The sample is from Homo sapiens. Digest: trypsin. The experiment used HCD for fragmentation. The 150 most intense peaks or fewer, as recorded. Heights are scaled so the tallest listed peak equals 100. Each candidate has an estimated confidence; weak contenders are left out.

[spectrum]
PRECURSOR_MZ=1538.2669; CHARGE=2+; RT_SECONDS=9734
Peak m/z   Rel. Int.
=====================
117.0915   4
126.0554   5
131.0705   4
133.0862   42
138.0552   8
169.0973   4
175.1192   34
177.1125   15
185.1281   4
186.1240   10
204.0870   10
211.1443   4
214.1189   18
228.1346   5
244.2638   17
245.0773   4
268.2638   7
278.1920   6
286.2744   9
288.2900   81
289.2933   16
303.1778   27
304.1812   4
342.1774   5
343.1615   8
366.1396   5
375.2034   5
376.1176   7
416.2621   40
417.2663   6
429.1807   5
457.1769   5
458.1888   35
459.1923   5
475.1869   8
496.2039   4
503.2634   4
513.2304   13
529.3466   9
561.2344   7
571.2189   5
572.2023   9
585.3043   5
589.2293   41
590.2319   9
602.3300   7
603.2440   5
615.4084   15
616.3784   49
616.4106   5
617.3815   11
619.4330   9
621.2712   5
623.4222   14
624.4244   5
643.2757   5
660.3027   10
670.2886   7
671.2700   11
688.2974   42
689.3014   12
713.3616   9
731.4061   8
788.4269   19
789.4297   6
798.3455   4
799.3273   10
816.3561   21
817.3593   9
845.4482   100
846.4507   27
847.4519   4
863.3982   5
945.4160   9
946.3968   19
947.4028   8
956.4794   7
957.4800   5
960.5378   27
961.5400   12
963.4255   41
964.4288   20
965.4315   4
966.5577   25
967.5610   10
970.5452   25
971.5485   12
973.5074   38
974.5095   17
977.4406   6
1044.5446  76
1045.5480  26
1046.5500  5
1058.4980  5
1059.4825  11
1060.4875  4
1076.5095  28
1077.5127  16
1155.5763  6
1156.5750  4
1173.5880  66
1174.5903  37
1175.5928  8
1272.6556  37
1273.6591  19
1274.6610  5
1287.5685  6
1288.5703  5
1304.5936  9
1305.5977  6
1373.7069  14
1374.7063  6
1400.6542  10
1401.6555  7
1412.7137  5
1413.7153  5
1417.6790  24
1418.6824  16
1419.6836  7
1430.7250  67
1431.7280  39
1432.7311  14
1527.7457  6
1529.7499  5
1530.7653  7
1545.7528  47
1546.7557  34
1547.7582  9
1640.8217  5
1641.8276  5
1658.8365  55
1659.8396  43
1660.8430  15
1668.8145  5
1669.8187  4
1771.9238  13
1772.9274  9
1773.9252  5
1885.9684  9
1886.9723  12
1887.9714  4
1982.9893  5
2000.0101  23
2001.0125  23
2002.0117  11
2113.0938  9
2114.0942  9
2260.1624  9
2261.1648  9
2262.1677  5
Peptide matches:
1. NVEDMVQFINNILDGTVEAQGGDSILQR: 99%
Modifications: none; Molecular formula: C130H211N37O47S; Theoretical neutral mass: 3074.4979 Da; Intensity explained: 79%; Backbone bonds with an ion: 26 of 27; Protein: Protein disulfide-isomerase TMX3 (TMX3, Q96JJ7); Taxon: Homo sapiens
What each peak is:
y8 845.4482
y10 1044.5446
y14 1430.7250
y11 1173.5880
y16 1658.8365
y5 616.3784
y15 1545.7528
y16 iso1 1659.8396
b6 688.2974
b8 963.4255
b5 589.2293
y3 416.2621
y14 iso1 1431.7280
y9 973.5074
y12 1272.6556
y11 iso1 1174.5903
b4 458.1888
y1 175.1192
y15 iso1 1546.7557
b9 1076.5095
y8 iso1 846.4507
y2 303.1778
y10 iso1 1045.5480
b12 1417.6790
y19 iso1 2001.0125
y19 2000.0101
b7 816.3561
b8 iso1 964.4288
y7 788.4269
y12 iso1 1273.6591
b8-NH3 946.3968
b2 214.1189
y9 iso1 974.5095
b12 iso1 1418.6824
b9 iso1 1077.5127
y16 iso2 1660.8430
y14 iso2 1432.7311
y13 1373.7069
y17 1771.9238
b6 iso1 689.3014
y18 iso1 1886.9723
y19 iso2 2002.0117
y5 iso1 617.3815
b6-NH3 671.2700
b9-NH3 1059.4825
b12-NH3 1400.6542
a2 186.1240
b7-NH3 799.3273
a6 660.3027
y21 2260.1624
y15 iso2 1547.7582
y18 1885.9684
b7 iso1 817.3593
b11 1304.5936
y20 iso1 2114.0942
y4 529.3466
b8-H2O 945.4160
b5-NH3 572.2023
y20 2113.0938
b5 iso1 590.2319
y21 iso1 2261.1648
y17 iso1 1772.9274
b3 343.1615
int VEDM 475.1869
y6 731.4061
b8-NH3 iso1 947.4028
y11 iso2 1175.5928
y9-NH3 956.4794
b6-H2O 670.2886
int EDM 376.1176
b12 iso2 1419.6836
a5 561.2344
b12-NH3 iso1 1401.6555
b13 1530.7653
b11 iso1 1305.5977
y3 iso1 417.2663
y13 iso1 1374.7063
b11-NH3 1287.5685
y15-H2O 1527.7457
y11-H2O 1155.5763
y7 iso1 789.4297
y19-NH3 1982.9893
b4 iso1 459.1923
int VQ 228.1346
y16-H2O 1640.8217
b9-H2O 1058.4980
b11-NH3 iso1 1288.5703
y17 iso2 1773.9252
y10 iso2 1046.5500
y16-H2O iso1 1641.8276
y21 iso2 2262.1677
y12 iso2 1274.6610
y9-NH3 iso1 957.4800
int INN 342.1774
prec-NH3++ 1529.7499
y14-H2O 1412.7137
int VQF 375.2034
y14-H2O iso1 1413.7153
b5-H2O 571.2189
b8 iso2 965.4315
y8 iso2 847.4519
y11-H2O iso1 1156.5750
y18 iso2 1887.9714
b9-NH3 iso1 1060.4875
b7-H2O 798.3455
int ED 245.0773
y2 iso1 304.1812
int QFIN 503.2634